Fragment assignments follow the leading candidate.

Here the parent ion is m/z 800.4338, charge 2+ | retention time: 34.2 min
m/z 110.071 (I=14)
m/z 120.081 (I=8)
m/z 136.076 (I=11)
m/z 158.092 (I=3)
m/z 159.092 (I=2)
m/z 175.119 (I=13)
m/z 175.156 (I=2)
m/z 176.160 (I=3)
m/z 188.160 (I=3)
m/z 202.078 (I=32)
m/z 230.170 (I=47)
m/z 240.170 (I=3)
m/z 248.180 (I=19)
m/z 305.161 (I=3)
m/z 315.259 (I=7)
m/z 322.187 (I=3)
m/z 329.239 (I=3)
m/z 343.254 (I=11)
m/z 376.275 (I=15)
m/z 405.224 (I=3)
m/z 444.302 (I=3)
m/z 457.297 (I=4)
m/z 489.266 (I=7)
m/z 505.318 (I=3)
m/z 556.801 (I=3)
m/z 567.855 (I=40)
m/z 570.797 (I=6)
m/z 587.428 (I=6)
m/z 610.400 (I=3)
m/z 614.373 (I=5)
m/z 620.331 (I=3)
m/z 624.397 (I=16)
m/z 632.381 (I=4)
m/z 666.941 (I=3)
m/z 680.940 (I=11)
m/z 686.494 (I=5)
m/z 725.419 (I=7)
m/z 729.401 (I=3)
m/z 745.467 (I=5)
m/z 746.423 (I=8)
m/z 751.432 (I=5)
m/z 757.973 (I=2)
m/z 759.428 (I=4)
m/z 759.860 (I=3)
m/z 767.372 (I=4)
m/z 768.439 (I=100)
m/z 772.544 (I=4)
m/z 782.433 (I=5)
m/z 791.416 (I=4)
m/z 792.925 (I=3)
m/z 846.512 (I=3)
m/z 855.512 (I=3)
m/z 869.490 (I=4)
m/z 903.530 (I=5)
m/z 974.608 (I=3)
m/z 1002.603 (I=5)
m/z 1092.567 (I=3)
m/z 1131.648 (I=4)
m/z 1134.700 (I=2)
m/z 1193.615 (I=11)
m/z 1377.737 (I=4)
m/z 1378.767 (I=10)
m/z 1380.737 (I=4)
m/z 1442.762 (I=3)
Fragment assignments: immonium F = 120.081 | y(1)-NH3 = 158.092 | y(1) = 175.119 | cleaved tag = 230.170 | y(2)-NH3 = 305.161 | a(1) = 315.259 | y(2) = 322.187 | b(1) = 343.254 | y(3)-CH4SO = 405.224 | b(2) = 444.302 | b(4)-H2O = 614.373 | b(4) = 632.381 | b(5) = 745.467 | precursor-CH4SO²⁺ = 768.439 | b(6) = 846.512 | b(7) = 903.530 | a(8) = 974.608 | b(8) = 1002.603 | y(10)-CH4SO = 1092.567 | b(9) = 1131.648 | y(11)-CH4SO = 1193.615
Likeliest peptide: (+229.16)-LTSTITGVEM(+15.99)FR, 0.99
Chemical formula: C67[13C]4H119N16[15N]O22S
Calculated monoisotopic mass: 1598.8541 Da
Precursor mass error: -0.6 ppm
Share of listed intensity explained: 46%
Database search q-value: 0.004
Observed mass: 1598.853 Da

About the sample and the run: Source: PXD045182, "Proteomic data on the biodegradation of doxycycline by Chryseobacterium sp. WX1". The sample was obtained from Chryseobacterium sp. P567. The peptides result from digestion with trypsin. The mass spectrometer used was Orbitrap Exploris 480, with HCD as the fragmentation method.